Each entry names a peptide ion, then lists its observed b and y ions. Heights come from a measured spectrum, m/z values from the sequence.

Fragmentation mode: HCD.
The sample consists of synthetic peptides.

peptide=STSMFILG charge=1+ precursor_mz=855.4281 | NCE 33
189.087 : 224 [b2]; 189.123 : 310 [y2]; 276.119 : 517 [b3]; 407.159 : 1000 [b4]; 554.228 : 896 [b5]; 667.312 : 483 [b6]

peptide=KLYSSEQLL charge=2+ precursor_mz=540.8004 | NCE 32
132.102 : 460 [y1]; 242.186 : 40 [b2]; 245.186 : 270 [y2]; 354.682 : 30 [b6++]; 373.245 : 20 [y3]; 405.250 : 130 [b3]; 418.711 : 30 [b7++]; 475.253 : 30 [b8++]; 492.282 : 90 [b4]; 579.314 : 120 [b5]
708.356 : 410 [b6]; 836.415 : 1000 [b7]; 949.499 : 250 [b8]

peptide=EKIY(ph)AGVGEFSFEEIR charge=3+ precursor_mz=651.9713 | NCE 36
175.119 : 270 [y1]; 258.145 : 40 [b2]; 288.203 : 370 [y2]; 347.182 : 40 [y5++]; 371.229 : 70 [b3]; 417.246 : 250 [y3]; 546.288 : 490 [y4]; 693.357 : 630 [y5]; 742.317 : 120 [b6]; 780.389 : 1000 [y6]
841.386 : 100 [b7]; 898.407 : 90 [b8]; 927.457 : 540 [y7]; 1027.450 : 150 [b9]; 1056.500 : 30 [y8]; 1113.521 : 120 [y9]

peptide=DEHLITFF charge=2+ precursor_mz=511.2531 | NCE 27
166.086 : 1000 [y1]; 313.155 : 270 [y2]; 355.179 : 30 [b6++]; 382.136 : 180 [b3]; 414.202 : 20 [y3]; 428.714 : 10 [b7++]; 495.220 : 370 [b4]; 608.304 : 300 [b5]; 709.352 : 390 [b6]; 856.420 : 150 [b7]

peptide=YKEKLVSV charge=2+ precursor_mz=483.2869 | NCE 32
118.086 : 300 [y1]; 205.118 : 1000 [y2]; 292.166 : 210 [b2]; 304.187 : 50 [y3]; 331.697 : 30 [b5++]; 381.231 : 90 [b6++]; 401.755 : 320 [y7++]; 417.271 : 30 [y4]; 421.208 : 120 [b3]; 424.747 : 120 [b7++]
545.366 : 110 [y5]; 549.303 : 110 [b4]; 662.387 : 160 [b5]; 674.408 : 570 [y6]; 761.456 : 360 [b6]; 802.503 : 270 [y7]; 848.488 : 140 [b7]

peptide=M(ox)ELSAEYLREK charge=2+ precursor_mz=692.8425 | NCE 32
147.113 : 40 [y1]; 276.155 : 40 [y2]; 277.085 : 720 [b2]; 390.169 : 650 [b3]; 432.257 : 140 [y3]; 454.745 : 30 [y7++]; 477.201 : 60 [b4]; 498.261 : 90 [y8++]; 545.341 : 150 [y4]; 548.238 : 10 [b5]
554.803 : 170 [y9++]; 619.325 : 30 [y10++]; 677.281 : 20 [b6]; 708.404 : 330 [y5]; 837.446 : 300 [y6]; 908.484 : 390 [y7]; 995.516 : 1000 [y8]; 1108.600 : 420 [y9]; 1237.642 : 70 [y10]

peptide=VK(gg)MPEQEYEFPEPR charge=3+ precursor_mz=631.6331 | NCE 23
249.637 : 190 [y4++]; 272.172 : 160 [y2]; 323.171 : 170 [y5++]; 342.214 : 150 [b2]; 350.178 : 40 [b5++]; 387.693 : 10 [y6++]; 401.214 : 40 [y3]; 414.208 : 140 [b6++]; 469.224 : 80 [y7++]; 473.254 : 180 [b3]
478.729 : 270 [b7++]; 498.267 : 1000 [y4]; 533.746 : 10 [y8++]; 560.261 : 140 [b8++]; 597.775 : 20 [y9++]; 624.782 : 240 [b9++]; 645.336 : 640 [y5]; 698.316 : 90 [b10++]; 699.349 : 180 [b5]; 710.823 : 60 [y11++]
774.378 : 540 [y6]; 776.343 : 130 [y12++]; 827.408 : 160 [b6]; 897.412 : 10 [y13++]; 937.441 : 310 [y7]; 956.451 : 430 [b7]; 1066.484 : 130 [y8]; 1119.514 : 70 [b8]; 1194.543 : 10 [y9]; 1248.557 : 150 [b9]
1395.625 : 40 [b10]